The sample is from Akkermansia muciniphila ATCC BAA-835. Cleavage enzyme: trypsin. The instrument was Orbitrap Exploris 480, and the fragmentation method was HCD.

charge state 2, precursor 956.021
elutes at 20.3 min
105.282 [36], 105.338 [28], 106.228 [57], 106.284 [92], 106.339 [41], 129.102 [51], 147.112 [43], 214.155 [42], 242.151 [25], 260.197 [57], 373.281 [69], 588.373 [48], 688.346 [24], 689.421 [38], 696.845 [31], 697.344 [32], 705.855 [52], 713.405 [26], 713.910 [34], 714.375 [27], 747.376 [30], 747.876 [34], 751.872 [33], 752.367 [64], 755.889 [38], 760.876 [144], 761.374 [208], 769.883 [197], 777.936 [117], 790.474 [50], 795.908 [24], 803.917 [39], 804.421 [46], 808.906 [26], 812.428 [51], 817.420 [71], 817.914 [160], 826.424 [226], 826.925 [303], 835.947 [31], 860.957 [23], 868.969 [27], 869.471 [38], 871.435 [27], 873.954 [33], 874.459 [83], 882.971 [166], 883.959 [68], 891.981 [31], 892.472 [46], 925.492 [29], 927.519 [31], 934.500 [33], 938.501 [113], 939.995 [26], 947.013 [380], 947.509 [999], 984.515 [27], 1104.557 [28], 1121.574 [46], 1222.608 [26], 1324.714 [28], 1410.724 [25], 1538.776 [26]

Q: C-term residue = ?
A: It is lysine (K).

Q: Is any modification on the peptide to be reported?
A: No, none to report.

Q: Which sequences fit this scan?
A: QLDETGARLHTTSQLLK - 0.99

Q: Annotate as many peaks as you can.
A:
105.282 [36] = unknown, 105.338 [28] = unknown, 106.228 [57] = unknown, 106.284 [92] = unknown, 106.339 [41] = unknown, 129.102 [51] = y1-H2O, 147.112 [43] = y1, 214.155 [42] = a2, 242.151 [25] = b2, 260.197 [57] = y2, 373.281 [69] = y3, 588.373 [48] = y5, 688.346 [24] = unknown, 689.421 [38] = y6, 696.845 [31] = b13-H2O++, 697.344 [32] = b13-NH3++, 705.855 [52] = b13++, 713.405 [26] = y13++, 713.910 [34] = y13++ iso1, 714.375 [27] = unknown, 747.376 [30] = unknown, 747.876 [34] = unknown, 751.872 [33] = unknown, 752.367 [64] = unknown, 755.889 [38] = unknown, 760.876 [144] = b14-H2O++, 761.374 [208] = b14-NH3++, 769.883 [197] = b14++, 777.936 [117] = y14++, 790.474 [50] = y7, 795.908 [24] = unknown, 803.917 [39] = unknown, 804.421 [46] = unknown, 808.906 [26] = unknown, 812.428 [51] = unknown, 817.420 [71] = b15-H2O++, 817.914 [160] = b15-NH3++, 826.424 [226] = b15++, 826.925 [303] = y15-NH3++, 835.947 [31] = unknown, 860.957 [23] = unknown, 868.969 [27] = unknown, 869.471 [38] = unknown, 871.435 [27] = b8, 873.954 [33] = b16-H2O++, 874.459 [83] = b16-NH3++, 882.971 [166] = b16++, 883.959 [68] = unknown, 891.981 [31] = y16++, 892.472 [46] = unknown, 925.492 [29] = unknown, 927.519 [31] = y8, 934.500 [33] = unknown, 938.501 [113] = unknown, 939.995 [26] = unknown, 947.013 [380] = precursor-H2O++, 947.509 [999] = precursor-NH3++, 984.515 [27] = b9, 1104.557 [28] = b10-NH3, 1121.574 [46] = b10, 1222.608 [26] = b11, 1324.714 [28] = unknown, 1410.724 [25] = b13, 1538.776 [26] = b14

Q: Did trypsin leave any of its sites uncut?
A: Count: 1. Location: after R8.

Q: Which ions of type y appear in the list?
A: y1, y2, y3, y5, y6, y7, y8, y13, y14 and y16.